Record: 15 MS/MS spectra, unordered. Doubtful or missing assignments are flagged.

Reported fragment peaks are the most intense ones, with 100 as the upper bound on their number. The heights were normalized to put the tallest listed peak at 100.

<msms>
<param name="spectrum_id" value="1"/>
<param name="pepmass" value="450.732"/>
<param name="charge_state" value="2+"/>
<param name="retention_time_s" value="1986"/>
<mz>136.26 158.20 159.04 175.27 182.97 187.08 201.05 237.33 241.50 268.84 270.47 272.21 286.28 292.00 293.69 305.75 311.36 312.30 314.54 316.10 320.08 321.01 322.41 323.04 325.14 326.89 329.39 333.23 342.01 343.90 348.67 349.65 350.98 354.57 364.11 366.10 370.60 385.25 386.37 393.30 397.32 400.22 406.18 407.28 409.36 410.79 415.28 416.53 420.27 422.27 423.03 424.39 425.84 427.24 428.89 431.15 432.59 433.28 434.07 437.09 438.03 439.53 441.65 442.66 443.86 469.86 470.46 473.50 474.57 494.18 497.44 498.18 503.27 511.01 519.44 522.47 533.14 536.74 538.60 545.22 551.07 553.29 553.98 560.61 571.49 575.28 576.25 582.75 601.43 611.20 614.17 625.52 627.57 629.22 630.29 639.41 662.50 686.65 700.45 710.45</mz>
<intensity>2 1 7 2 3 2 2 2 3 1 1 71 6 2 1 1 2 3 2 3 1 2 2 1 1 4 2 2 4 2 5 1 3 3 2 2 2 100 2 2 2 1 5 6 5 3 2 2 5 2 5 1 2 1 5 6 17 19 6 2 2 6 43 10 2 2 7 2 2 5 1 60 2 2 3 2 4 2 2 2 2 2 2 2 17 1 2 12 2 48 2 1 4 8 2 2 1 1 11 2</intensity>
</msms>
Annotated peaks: 175.27 [y1 +R], 272.21 [y2 +P], 385.25 [y3 +L], 571.49 [y4 +W], 700.45 [y5 +E], 201.05 [b2 +EA], 498.18 [b4-H2O], 441.65 [precursor-H2O^2+], 159.04 [imm(W)]
Candidate peptides:
* EAEWLPR [0.85]

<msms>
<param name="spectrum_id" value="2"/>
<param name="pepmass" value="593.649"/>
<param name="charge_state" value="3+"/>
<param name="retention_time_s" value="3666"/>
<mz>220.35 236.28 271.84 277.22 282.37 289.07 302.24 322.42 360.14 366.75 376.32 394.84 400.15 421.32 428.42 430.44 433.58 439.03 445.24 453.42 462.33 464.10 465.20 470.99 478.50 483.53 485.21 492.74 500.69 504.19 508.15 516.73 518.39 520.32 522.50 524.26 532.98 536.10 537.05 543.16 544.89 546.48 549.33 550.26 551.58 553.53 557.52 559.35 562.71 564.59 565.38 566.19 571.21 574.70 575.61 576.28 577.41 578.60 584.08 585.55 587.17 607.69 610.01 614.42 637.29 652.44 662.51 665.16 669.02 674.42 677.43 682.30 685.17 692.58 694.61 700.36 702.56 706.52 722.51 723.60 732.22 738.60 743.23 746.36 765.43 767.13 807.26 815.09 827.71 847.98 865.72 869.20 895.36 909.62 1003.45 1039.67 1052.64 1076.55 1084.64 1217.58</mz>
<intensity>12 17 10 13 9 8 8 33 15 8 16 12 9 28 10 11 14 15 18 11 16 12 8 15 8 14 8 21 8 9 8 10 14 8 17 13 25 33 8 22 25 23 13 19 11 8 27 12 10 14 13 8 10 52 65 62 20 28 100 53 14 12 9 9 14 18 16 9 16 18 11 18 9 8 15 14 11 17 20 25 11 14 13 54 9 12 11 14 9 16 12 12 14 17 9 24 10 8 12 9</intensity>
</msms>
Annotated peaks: none
Candidate peptides: unidentified

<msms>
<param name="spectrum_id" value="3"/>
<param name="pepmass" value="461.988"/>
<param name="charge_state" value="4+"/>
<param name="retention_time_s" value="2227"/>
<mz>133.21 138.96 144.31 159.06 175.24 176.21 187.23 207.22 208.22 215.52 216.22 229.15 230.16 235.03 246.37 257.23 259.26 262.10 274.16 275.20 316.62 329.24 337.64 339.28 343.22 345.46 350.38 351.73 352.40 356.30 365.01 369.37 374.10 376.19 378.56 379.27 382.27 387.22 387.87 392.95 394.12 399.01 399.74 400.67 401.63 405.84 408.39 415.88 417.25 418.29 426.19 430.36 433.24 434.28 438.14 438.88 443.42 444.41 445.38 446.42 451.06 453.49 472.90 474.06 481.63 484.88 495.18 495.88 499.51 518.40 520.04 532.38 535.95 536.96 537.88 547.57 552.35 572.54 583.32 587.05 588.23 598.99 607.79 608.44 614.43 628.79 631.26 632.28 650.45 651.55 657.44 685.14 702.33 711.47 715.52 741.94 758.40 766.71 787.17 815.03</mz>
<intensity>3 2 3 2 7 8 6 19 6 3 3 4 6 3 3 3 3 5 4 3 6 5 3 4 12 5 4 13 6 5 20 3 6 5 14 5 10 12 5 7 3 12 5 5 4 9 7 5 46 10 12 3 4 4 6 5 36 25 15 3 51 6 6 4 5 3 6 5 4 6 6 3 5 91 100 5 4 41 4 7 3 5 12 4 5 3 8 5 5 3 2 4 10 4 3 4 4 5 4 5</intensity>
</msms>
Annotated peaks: 650.45 [y6], 451.06 [y8^2+ +IH], 536.96 [y10^2+ +GD], 572.54 [y11^2+ +A], 382.27 [y11^3+], 607.79 [y12^2+ +A], 405.84 [y12^3+], 537.88 [y16^3+], 235.03 [b2 +SF], 631.26 [b6], 702.33 [b7 +A], 351.73 [b7^2+], 387.22 [b8^2+ +A], 207.22 [a2], 651.55 [y6 isotope]
Candidate peptides:
* SFKPGNAAGDIHFDGLAK [0.95]

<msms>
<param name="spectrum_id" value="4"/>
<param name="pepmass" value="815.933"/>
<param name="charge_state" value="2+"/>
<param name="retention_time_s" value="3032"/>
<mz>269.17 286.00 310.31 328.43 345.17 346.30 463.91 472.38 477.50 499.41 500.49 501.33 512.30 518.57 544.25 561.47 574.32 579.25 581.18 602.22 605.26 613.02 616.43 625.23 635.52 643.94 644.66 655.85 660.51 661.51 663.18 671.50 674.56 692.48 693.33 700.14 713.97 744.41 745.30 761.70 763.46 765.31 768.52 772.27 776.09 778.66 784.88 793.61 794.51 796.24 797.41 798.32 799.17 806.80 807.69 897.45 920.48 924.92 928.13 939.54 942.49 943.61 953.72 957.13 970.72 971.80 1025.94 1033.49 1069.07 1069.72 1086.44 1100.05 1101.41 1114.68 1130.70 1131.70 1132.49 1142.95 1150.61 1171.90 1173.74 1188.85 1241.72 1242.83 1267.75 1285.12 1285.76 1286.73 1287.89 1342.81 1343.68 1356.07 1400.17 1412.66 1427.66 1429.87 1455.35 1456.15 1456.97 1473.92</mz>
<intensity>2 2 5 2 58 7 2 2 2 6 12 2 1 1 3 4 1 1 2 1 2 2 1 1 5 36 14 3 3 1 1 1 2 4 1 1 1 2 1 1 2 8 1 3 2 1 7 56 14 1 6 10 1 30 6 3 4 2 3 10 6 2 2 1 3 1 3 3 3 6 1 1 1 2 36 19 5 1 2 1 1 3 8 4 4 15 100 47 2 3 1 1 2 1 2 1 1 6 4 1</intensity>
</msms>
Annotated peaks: none
Candidate peptides: unassigned

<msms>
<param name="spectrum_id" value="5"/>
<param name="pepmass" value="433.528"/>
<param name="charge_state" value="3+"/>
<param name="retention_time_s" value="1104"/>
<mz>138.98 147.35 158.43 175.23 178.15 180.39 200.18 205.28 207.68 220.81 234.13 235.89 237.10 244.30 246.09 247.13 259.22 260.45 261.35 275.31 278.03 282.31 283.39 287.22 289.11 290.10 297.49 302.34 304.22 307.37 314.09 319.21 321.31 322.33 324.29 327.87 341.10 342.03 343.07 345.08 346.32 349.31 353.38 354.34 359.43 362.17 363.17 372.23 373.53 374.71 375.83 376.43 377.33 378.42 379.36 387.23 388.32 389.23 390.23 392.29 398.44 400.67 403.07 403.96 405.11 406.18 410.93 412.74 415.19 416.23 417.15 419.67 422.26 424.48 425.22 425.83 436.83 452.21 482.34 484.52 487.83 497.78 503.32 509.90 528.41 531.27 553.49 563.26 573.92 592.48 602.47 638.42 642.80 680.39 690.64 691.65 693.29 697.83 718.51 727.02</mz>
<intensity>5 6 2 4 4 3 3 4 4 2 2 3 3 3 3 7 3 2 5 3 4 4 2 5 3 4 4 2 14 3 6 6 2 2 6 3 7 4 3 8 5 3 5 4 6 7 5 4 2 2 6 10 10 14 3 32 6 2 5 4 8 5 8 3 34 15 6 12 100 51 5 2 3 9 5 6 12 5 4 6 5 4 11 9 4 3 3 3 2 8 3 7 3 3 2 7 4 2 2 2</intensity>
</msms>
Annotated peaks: none
Candidate peptides: unassigned

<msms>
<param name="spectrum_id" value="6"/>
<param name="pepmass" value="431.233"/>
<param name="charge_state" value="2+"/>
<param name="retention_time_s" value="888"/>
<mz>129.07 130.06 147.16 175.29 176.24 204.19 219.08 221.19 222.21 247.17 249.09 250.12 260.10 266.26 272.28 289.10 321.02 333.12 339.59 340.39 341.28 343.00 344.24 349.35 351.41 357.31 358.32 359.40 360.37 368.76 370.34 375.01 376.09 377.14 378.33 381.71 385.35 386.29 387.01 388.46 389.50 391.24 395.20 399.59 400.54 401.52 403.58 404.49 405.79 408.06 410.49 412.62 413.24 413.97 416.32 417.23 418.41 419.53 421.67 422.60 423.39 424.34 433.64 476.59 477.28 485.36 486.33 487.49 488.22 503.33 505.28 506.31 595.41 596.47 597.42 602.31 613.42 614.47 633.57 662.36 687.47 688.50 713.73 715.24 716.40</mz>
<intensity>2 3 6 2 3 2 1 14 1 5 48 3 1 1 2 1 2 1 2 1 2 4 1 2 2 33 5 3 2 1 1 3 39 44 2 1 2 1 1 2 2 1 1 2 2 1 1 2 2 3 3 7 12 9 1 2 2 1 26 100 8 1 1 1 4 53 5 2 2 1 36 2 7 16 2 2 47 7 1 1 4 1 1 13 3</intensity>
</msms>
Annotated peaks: 147.16 [y1 +K], 357.31 [y3 +PL], 485.36 [y5 +GA], 613.42 [y6 +Q], 376.09 [y7^2+ +H], 249.09 [b2 +(pyro)-QH], 377.14 [b3 +Q], 505.28 [b5 +GA], 602.31 [b6 +P], 715.24 [b7 +L], 129.07 [y1-H2O], 130.06 [y1-NH3], 595.41 [y6-H2O], 596.47 [y6-NH3], 417.23 [b4-NH3], 488.22 [b5-NH3], 221.19 [a2], 477.28 [a5], 422.60 [precursor-H2O^2+], 358.32 [y3 isotope], 378.33 [b3 isotope], 486.33 [y5 isotope], 506.31 [b5 isotope], 597.42 [y6-NH3 isotope], 614.47 [y6 isotope], 716.40 [b7 isotope]
Candidate peptides:
* (pyro)-QHQGAPLK [0.90]

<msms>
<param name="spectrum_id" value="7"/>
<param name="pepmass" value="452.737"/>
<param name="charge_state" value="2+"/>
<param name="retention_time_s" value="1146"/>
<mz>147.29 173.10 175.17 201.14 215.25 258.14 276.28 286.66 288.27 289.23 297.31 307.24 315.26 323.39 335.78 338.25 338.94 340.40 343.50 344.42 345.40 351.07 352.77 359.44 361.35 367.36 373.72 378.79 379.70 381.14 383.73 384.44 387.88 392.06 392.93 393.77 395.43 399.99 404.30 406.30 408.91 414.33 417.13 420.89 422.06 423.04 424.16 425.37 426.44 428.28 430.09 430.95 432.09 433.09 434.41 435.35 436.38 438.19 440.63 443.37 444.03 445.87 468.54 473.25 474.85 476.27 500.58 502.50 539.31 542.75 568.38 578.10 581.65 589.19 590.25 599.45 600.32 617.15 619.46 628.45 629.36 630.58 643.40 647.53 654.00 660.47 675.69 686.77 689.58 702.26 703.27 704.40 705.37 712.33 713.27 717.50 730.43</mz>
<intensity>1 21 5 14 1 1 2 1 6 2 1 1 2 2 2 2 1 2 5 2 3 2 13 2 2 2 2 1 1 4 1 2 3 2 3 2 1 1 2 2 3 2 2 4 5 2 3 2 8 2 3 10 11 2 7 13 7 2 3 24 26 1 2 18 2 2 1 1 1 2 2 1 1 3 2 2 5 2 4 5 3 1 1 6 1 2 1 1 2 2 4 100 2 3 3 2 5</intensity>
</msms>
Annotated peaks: none
Candidate peptides: unknown

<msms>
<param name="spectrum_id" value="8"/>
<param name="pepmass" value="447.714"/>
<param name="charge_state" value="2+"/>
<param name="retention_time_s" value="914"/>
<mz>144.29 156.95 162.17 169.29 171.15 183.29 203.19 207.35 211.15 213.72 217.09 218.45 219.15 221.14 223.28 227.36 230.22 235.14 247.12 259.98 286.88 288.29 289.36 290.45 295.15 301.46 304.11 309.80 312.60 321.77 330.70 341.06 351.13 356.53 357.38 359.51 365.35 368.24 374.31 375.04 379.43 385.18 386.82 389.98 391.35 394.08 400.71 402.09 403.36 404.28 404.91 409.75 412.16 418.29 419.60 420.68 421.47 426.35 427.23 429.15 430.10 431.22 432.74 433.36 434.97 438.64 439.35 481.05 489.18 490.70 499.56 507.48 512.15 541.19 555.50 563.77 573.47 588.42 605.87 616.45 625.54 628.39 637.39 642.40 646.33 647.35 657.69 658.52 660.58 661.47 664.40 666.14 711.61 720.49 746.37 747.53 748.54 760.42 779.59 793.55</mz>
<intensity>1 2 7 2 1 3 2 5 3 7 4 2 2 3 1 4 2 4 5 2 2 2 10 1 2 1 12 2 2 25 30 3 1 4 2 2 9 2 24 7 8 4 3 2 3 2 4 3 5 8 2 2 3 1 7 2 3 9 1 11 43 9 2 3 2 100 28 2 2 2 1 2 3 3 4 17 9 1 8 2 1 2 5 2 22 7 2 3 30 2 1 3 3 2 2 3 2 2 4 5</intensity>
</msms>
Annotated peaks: 289.36 [y2 +NR], 426.35 [y3 +H], 573.47 [y4 +F], 660.58 [y5 +S], 330.70 [y5^2+], 747.53 [y6 +S], 374.31 [y6^2+], 235.14 [b2 +FS], 365.35 [y6-H2O^2+], 207.35 [a2], 304.11 [b3-H2O or b5^2+], 438.64 [precursor-H2O^2+], 427.23 [y3 isotope], 661.47 [y5 isotope]
Candidate peptides:
* FSSFHNR [0.75]

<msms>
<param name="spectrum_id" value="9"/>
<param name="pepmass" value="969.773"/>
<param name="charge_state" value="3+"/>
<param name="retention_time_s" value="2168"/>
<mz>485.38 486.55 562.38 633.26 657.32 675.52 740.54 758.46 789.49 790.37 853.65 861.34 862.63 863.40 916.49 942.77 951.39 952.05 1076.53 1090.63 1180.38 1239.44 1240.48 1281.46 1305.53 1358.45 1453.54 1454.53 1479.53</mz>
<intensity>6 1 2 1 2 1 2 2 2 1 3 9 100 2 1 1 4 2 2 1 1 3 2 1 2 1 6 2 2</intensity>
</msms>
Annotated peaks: none
Candidate peptides: none found

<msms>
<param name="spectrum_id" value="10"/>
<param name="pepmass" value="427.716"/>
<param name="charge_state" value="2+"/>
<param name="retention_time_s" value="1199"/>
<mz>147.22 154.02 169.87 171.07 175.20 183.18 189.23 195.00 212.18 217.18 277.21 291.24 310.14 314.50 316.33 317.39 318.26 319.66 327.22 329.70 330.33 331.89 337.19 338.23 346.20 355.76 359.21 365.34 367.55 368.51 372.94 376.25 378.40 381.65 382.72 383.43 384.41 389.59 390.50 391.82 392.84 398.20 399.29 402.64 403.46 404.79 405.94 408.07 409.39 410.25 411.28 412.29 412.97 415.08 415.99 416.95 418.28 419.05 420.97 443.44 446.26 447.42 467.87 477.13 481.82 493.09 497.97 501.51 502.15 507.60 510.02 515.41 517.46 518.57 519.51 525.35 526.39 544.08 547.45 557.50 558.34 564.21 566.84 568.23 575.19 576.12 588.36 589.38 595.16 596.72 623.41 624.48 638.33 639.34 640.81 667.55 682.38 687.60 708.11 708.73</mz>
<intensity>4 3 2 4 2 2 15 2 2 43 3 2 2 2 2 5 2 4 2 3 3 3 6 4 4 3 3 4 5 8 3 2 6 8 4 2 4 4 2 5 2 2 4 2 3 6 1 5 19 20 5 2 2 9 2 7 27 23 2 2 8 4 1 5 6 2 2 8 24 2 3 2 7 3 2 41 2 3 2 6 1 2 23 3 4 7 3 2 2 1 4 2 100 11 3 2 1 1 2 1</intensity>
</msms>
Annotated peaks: 147.22 [y1 +K], 525.35 [y5], 638.33 [y6 +I], 217.18 [b2 +SE], 330.33 [b3 +I], 189.23 [a2], 526.39 [y5 isotope], 639.34 [y6 isotope]
Candidate peptides:
* SEIFSGSK [0.70]

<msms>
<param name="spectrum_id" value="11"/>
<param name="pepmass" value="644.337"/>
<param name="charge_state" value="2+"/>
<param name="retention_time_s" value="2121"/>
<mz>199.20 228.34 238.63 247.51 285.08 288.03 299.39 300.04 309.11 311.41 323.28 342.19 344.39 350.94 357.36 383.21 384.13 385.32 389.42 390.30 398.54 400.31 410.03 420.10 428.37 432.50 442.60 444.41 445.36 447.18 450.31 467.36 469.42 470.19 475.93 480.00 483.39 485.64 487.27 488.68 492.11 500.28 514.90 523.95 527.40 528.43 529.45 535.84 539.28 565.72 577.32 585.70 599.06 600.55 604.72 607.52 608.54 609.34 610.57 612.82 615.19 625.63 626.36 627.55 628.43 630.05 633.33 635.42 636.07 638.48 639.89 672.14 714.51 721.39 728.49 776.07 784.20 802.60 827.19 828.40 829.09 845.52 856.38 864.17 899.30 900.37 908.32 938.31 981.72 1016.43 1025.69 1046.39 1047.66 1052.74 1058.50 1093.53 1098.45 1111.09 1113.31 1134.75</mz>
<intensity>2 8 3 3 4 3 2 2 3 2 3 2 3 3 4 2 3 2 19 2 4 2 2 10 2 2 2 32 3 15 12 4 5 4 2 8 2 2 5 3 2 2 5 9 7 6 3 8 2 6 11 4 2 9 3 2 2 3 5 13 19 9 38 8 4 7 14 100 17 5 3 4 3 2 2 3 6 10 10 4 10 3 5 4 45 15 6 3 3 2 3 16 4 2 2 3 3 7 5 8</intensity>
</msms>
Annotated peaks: 444.41 [y4], 600.55 [y6 +GV], 802.60 [y8 +SD], 899.30 [y9 +P], 450.31 [y9^2+], 1046.39 [y10 +F], 523.95 [y10^2+], 389.42 [b3 +QLF], 228.34 [y2-H2O], 469.42 [b4-NH3], 1025.69 [b10-NH3], 635.42 [precursor-H2O^2+], 390.30 [b3 isotope], 445.36 [y4 isotope], 900.37 [y9 isotope]
Candidate peptides:
* QLFPSDGVPTAR [0.30]

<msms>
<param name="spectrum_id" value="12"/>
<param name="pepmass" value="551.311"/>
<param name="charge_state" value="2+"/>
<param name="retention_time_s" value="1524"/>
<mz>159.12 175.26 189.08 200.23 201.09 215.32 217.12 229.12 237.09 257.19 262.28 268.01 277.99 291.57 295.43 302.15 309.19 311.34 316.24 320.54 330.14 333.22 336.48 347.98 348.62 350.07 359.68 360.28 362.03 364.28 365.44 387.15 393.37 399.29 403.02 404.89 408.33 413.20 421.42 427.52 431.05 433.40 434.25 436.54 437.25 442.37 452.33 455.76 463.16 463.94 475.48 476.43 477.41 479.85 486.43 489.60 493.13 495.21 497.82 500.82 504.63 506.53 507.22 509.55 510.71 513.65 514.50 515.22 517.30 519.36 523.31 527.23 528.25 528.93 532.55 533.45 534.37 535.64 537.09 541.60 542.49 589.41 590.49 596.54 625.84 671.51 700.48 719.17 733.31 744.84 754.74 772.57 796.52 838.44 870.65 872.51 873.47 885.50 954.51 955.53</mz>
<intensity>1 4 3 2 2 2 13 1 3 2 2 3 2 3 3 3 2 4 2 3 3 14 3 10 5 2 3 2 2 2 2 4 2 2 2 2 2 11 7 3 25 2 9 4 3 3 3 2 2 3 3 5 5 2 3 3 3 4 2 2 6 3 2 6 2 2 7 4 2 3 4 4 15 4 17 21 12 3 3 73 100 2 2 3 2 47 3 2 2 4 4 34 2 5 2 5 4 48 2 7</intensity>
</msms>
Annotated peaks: 671.51 [y6], 772.57 [y7 +T], 885.50 [y8 +L], 217.12 [b2 +SE], 330.14 [b3 +L], 431.05 [b4 +T], 528.25 [b5 +P], 955.53 [b9], 434.25 [y8-H2O^2+], 413.20 [b4-H2O], 838.44 [b8-H2O], 189.08 [a2], 302.15 [a3], 542.49 [precursor-H2O^2+]
Candidate peptides:
* SELTPQTVVK [0.50]

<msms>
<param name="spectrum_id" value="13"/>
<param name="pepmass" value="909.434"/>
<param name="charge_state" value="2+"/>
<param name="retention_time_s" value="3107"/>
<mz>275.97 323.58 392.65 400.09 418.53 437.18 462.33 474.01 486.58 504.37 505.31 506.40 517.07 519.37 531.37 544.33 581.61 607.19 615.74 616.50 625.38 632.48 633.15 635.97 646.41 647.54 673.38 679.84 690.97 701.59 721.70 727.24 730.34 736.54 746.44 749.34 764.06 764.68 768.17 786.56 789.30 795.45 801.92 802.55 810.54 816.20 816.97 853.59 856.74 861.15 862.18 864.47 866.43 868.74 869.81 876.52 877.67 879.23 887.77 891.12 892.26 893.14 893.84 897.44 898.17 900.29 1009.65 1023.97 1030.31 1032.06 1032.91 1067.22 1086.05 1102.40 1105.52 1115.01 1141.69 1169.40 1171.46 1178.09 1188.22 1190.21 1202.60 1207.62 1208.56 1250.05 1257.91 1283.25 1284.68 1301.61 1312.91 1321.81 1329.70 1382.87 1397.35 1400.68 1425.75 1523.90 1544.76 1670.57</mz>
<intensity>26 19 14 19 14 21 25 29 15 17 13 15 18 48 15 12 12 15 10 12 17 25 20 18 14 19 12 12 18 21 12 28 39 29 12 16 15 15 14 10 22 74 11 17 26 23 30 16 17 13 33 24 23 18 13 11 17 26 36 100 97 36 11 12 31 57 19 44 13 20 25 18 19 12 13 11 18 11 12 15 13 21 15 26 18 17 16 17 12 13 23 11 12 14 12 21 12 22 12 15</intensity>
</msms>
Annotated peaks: none
Candidate peptides: unassigned

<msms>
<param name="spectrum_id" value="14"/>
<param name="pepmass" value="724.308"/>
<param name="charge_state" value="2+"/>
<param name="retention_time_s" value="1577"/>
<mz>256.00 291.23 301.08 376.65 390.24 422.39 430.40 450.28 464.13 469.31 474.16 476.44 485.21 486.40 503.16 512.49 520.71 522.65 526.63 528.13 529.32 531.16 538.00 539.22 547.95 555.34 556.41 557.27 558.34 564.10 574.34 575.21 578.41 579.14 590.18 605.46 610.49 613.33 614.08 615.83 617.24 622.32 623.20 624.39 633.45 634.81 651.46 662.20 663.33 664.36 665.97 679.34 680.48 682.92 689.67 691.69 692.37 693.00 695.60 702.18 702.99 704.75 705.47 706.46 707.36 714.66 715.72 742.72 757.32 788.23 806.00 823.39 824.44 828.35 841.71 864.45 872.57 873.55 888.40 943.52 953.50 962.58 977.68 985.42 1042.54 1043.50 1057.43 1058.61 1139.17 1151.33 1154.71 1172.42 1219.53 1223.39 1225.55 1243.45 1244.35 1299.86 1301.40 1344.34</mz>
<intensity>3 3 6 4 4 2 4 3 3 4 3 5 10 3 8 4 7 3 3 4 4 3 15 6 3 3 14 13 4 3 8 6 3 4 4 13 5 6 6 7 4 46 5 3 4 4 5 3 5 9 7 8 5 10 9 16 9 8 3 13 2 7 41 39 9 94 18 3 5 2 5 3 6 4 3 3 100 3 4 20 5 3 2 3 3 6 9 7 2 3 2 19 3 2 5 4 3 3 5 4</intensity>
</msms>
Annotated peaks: 390.24 [y4], 757.32 [y7 +M(ox)GY], 872.57 [y8 +D], 985.42 [y9 +I], 1301.40 [b12], 873.55 [y8 isotope]
Candidate peptides:
* LSDM(ox)IDM(ox)GYAGDK [0.35]

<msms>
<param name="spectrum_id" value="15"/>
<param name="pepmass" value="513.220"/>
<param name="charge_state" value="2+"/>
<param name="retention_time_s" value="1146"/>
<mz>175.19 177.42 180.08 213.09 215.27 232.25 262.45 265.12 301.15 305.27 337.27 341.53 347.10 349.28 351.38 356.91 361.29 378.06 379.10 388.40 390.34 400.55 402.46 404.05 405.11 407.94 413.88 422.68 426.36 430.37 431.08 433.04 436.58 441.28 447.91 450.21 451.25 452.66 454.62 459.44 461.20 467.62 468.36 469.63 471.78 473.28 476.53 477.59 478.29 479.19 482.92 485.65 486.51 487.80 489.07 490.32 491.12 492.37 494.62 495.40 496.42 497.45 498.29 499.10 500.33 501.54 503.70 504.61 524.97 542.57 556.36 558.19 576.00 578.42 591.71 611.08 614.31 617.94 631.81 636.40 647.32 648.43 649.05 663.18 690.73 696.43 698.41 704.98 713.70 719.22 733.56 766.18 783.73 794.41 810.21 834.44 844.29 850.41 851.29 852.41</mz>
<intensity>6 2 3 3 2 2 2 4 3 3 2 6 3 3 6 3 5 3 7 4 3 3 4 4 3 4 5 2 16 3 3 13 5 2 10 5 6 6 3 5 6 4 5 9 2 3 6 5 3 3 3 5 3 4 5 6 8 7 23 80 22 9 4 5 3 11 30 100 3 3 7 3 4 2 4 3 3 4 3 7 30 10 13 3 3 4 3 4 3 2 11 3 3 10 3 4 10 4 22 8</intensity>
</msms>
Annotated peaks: none
Candidate peptides: no peptide assigned

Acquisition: Species: Verticillium longisporum. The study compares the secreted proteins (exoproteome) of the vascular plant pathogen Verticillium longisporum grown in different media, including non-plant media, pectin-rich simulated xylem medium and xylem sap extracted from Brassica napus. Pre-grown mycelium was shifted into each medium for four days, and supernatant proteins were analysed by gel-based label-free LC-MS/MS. Recorded for this sample: strain: Vl43; material: culture supernatant (exoproteome); medium: simulated xylem medium; time: 4 days in test medium after 4 days pre-culture. The peptides come from proteins digested with trypsin. Data were collected with CID fragmentation on LTQ Orbitrap Velos. MS2 resolution: low (0.5 m/z tolerance).